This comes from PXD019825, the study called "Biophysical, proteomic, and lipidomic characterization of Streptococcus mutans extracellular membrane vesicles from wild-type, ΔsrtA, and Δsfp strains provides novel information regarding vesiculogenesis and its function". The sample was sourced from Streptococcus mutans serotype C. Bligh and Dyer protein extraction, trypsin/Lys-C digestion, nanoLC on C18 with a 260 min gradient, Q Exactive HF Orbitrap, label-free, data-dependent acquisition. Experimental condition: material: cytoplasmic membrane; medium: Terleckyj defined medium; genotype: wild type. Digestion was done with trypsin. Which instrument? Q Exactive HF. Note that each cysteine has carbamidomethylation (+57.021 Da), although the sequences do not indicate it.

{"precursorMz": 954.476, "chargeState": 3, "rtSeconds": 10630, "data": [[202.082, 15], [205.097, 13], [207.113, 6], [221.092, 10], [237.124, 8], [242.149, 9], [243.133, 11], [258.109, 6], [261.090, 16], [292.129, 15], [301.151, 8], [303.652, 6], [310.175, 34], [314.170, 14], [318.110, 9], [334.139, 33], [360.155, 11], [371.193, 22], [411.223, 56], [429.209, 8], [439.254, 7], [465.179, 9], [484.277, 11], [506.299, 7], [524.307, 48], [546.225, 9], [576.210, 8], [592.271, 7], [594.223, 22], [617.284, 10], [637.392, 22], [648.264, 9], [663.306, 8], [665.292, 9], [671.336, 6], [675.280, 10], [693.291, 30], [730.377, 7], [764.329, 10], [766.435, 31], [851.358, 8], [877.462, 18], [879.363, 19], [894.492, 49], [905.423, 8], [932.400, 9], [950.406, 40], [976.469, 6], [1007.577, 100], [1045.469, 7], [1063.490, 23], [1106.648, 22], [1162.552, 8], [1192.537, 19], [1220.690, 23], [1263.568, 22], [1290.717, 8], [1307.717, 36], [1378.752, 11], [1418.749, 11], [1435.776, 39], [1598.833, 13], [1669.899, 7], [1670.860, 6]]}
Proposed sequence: FGEMEVWALEAYGASNVLQEILTYK (confident, 99%)
Modifications: none; Formula: C132H197N29O40S; Calculated mass: 2860.3993 Da; Matched intensity: 86%; Bonds covered: 22 of 24; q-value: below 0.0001; From protein: DNA-directed RNA polymerase subunit beta (rpoB, Q8DS46); Location: 1071-1095; Organism: Streptococcus mutans; Neutral mass: 2860.406 Da
What each peak is:
y2 310.175
y3 411.223
y4 524.307
y5 637.392
y6 766.435
y7 894.492
y8 1007.577
y9 1106.648
y10 1220.690
y11 1307.717
y12 1378.752
y13 1435.776
y14 1598.833
b2 205.097
b3 334.139
b4 465.179
b5 594.223
b6 693.291
b7 879.363
b8 950.406
b9 1063.490
b10 1192.537
b11 1263.568
y4-H2O 506.299
y7-NH3 877.462
y13-NH3 1418.749
b5-H2O 576.210
b6-H2O 675.280
b8-H2O 932.400
a6 665.292
internal-SN 202.082
internal-YG 221.092
internal-LQ 242.149
internal-LE 243.133
internal-QE 258.109
internal-EM 261.090
internal-AYG 292.129
internal-SNV 301.151
internal-ALE 314.170
internal-GEM 318.110
internal-MEV 360.155
internal-LQE 371.193
internal-LQEI 484.277